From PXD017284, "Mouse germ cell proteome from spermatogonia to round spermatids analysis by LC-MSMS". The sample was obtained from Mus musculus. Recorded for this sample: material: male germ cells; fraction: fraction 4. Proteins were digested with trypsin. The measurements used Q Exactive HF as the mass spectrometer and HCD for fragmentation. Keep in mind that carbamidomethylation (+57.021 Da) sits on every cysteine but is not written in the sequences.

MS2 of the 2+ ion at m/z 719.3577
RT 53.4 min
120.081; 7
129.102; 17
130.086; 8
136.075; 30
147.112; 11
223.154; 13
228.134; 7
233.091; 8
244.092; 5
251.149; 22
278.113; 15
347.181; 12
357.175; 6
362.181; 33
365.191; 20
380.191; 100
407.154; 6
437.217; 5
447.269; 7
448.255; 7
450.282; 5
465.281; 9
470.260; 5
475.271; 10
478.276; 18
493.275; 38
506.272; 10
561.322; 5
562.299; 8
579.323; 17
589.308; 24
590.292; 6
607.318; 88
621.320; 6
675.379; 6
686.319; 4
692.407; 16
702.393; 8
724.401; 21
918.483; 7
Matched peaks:
- y1 +K, 147.112
- y6, 724.401
- y8 +GH, 918.483
- b2 +YN, 278.113
- b3 +E, 407.154
- y1-18, 129.102
- y1-17, 130.086
- imm(F), 120.081
- imm(Y), 136.075
Likeliest peptide: YNELGHPFGYLK
Assignment confidence: fairly confident
Chemical formula: C69H96N16O18
Theoretical neutral mass: 1436.7089 Da
Error: -5.6 ppm
Matched intensity: 19%
Backbone bonds with an ion: 5 of 11
From protein: Integrator complex subunit 6 (Ints6, Q6PCM2)
Position in protein: 358-369
Observed mass: 1436.701 Da